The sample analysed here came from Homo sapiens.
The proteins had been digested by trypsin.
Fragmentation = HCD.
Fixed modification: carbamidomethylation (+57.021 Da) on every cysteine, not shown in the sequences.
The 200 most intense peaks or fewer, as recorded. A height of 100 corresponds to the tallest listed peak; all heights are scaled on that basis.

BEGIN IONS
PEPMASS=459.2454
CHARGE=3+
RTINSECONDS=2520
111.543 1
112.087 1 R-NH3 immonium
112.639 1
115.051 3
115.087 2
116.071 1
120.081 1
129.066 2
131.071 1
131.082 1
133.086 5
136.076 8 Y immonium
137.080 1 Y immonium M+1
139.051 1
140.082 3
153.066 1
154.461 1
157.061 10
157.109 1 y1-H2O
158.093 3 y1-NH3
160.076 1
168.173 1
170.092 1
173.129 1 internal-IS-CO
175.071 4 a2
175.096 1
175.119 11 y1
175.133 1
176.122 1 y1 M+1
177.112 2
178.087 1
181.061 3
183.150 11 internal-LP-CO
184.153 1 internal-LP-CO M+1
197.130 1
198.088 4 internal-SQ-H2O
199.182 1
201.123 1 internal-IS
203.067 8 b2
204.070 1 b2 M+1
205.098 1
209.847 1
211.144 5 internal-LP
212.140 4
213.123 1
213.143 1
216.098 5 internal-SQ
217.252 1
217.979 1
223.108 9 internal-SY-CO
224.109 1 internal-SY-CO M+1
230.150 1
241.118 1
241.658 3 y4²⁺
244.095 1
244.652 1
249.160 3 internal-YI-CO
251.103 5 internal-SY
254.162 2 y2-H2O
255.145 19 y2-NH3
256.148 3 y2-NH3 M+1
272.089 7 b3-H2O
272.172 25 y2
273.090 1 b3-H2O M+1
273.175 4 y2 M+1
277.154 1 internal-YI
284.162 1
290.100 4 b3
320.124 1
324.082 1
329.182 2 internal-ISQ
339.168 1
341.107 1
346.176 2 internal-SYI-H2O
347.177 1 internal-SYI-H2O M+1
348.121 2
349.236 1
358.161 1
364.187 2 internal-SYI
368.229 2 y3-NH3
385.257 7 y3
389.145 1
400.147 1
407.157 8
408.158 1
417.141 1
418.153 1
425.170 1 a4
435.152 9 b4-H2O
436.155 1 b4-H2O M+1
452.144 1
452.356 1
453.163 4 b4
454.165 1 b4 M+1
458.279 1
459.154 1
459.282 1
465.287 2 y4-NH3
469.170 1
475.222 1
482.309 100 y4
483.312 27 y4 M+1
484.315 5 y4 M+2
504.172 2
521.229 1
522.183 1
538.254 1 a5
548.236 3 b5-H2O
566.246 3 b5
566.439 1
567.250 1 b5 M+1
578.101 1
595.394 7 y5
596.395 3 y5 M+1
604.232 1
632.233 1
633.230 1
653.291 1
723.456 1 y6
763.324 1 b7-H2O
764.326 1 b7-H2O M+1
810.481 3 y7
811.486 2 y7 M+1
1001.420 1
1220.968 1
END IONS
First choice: SDSYISQLPLPR
Estimated confidence: very strong
PTMs: none | Formula: C61H98N16O20 | Error: +0.0 ppm | Protein match: Ankyrin repeat and SOCS box protein 3 (ASB3, Q9Y575) | Protein's organism: Homo sapiens | Measured neutral mass: 1374.714 Da